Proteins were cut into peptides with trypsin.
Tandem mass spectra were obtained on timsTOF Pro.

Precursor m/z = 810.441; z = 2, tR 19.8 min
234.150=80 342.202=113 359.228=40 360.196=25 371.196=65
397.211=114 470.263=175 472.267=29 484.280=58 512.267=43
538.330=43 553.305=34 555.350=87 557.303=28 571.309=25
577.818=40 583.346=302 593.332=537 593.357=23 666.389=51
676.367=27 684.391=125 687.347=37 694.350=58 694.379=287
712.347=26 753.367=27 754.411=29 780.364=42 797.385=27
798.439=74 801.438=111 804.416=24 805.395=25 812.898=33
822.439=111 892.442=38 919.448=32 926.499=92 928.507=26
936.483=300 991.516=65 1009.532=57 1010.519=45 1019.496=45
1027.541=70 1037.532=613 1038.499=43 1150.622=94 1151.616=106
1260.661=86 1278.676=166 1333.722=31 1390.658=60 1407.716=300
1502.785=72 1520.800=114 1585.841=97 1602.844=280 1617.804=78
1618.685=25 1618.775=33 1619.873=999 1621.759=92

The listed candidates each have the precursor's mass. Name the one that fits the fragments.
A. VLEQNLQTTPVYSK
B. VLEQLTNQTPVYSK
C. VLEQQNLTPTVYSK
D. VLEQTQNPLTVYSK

(B)
Tally of matched b and y ions: 11 for A, 17 for B, 9 for C and 8 for D.

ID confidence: very strong
Peak labels: b3 (342.202), int(PVY) (360.196), int(LEQ) (371.196), y3 (397.211), b4 (470.263), int(LEQL) (484.280), a5 (555.350), b5 (583.346), y5 (593.332), b6-H2O (666.389), y6-H2O (676.367), b6 (684.391), y6 (694.379), b7 (798.439), precursor-H2O²⁺ (801.438), y7 (822.439), y8-NH3 (919.448), b8 (926.499), y8 (936.483), b9-H2O (1009.532), b9-NH3 (1010.519), b9 (1027.541), y9 (1037.532), y10 (1150.622), y10 isotope (1151.616), y11-H2O (1260.661), y11 (1278.676), y12 (1407.716), y13-H2O (1502.785), y13 (1520.800), precursor (1619.873)